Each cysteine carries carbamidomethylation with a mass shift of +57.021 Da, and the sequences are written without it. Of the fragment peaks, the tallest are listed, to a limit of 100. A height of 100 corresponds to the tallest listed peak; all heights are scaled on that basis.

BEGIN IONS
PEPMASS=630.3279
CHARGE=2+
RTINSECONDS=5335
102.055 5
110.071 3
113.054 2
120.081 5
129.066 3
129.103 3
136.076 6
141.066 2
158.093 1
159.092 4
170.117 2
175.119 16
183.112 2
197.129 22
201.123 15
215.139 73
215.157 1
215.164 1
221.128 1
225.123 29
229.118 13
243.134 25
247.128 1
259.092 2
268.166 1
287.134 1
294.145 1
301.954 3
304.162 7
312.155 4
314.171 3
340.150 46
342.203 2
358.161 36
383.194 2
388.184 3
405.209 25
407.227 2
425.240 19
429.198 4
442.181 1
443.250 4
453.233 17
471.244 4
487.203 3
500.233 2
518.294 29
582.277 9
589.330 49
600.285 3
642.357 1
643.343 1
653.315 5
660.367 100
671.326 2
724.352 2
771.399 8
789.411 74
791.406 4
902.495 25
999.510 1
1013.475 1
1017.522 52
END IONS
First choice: ELDLEAALTER, 0.99
Precursor error: +0.6 ppm
Bonds covered: 9 of 10
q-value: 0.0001
Order not fixed by the main ion series: E1-L2
Identified fragments: 102.055 -> a(1), 158.093 -> y(1)-NH3, 175.119 -> y(1), 201.123 -> internal-LD-CO, 215.139 -> a(2), 225.123 -> b(2)-H2O, 229.118 -> internal-LD, 243.134 -> b(2), 287.134 -> y(2)-NH3, 304.162 -> y(2), 314.171 -> internal-LEA, 340.150 -> b(3)-H2O, 342.203 -> internal-LDL, 358.161 -> b(3), 388.184 -> y(3)-NH3, 405.209 -> y(3), 429.198 -> internal-DLEA, 443.250 -> a(4), 453.233 -> b(4)-H2O, 471.244 -> b(4), 518.294 -> y(4), 582.277 -> b(5)-H2O, 589.330 -> y(5), 600.285 -> b(5), 642.357 -> y(6)-H2O, 643.343 -> y(6)-NH3, 653.315 -> b(6)-H2O, 660.367 -> y(6), 671.326 -> b(6), 724.352 -> b(7)-H2O, 771.399 -> y(7)-H2O, 789.411 -> y(7), 902.495 -> y(8), 999.510 -> y(9)-H2O, 1017.522 -> y(9)

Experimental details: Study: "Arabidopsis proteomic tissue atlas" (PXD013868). organism=Arabidopsis thaliana. Sample details: strain: Columbia-0; genotype: wild type. Peptides were produced with trypsin as the protease. MS instrument: Q Exactive HF | fragmentation: HCD.